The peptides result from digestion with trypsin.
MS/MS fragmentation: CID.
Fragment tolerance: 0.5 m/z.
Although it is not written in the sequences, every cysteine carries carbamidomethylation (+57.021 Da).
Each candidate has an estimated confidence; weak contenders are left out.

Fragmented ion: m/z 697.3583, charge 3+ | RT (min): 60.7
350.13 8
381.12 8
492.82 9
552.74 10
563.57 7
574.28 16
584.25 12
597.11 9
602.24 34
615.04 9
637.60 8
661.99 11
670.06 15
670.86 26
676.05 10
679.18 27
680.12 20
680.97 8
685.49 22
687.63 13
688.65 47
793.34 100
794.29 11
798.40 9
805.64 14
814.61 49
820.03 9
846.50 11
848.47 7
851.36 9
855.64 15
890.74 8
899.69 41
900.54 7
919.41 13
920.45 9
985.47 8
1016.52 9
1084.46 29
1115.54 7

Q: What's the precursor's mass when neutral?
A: Result 2089.053 Da; calc: (m/z − 1.00728) × 3.

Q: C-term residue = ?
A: It is lysine (K).

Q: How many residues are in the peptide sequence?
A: Its length is 20 residues.

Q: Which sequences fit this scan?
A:
#1 YEGLPSAHASLLTANLASM(+15.99)K: 99%

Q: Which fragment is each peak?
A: 381.12: y3, 679.18: y6, 851.36: y8, 814.61: y16++, 899.69: y18++, 350.13: b3, 563.57: b11++, 670.86: b13++, 820.03: b16++, 855.64: b17++, 661.99: b13-H2O++, 846.50: b17-H2O++

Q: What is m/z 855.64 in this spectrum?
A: You are looking at b17++ at m/z 855.64, which corresponds to the first 17 residues (YEGLPSAHASLLTANLA), charge 2+.